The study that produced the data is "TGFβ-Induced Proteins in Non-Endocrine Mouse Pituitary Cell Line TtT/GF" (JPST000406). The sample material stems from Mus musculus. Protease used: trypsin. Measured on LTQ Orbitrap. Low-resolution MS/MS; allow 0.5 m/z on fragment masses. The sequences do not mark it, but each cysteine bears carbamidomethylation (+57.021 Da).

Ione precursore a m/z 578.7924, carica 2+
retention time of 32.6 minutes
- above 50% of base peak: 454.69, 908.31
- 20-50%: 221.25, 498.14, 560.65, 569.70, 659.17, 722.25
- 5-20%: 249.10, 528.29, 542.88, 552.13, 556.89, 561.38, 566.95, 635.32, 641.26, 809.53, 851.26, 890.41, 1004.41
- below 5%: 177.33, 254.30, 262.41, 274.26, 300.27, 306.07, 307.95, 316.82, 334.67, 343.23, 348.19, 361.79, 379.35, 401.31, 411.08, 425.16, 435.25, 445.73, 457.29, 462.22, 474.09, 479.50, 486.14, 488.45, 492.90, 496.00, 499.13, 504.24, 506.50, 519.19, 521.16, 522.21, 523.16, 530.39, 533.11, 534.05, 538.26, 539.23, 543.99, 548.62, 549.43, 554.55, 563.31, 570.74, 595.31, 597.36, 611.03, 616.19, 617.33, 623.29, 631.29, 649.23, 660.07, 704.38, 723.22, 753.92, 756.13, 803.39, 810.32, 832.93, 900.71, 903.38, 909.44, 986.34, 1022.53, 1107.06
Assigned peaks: 498.14 -> y_4, 635.32 -> y_5, 722.25 -> y_6, 851.26 -> y_7, 908.31 -> y_8, 454.69 -> y_8^2+, 528.29 -> y_9^2+, 249.10 -> b_2, 306.07 -> b_3, 435.25 -> b_4, 659.17 -> b_6, 756.13 -> b_7, 903.38 -> b_8, 1004.41 -> b_9, 890.41 -> y_8-18, 641.26 -> b_6-18, 986.34 -> b_9-18, 221.25 -> a_2, 569.70 -> precursor-18^2+, 499.13 -> y_4 13C, 660.07 -> b_6 13C, 723.22 -> y_6 13C, 909.44 -> y_8 13C
Sequences that fit:
1. TFGESHPFTK(+6) [0.99]
PTMs: a heavy SILAC label on K10
Precursor error: +4.0 ppm
Species: Mus musculus
Measured neutral mass: 1155.570 Da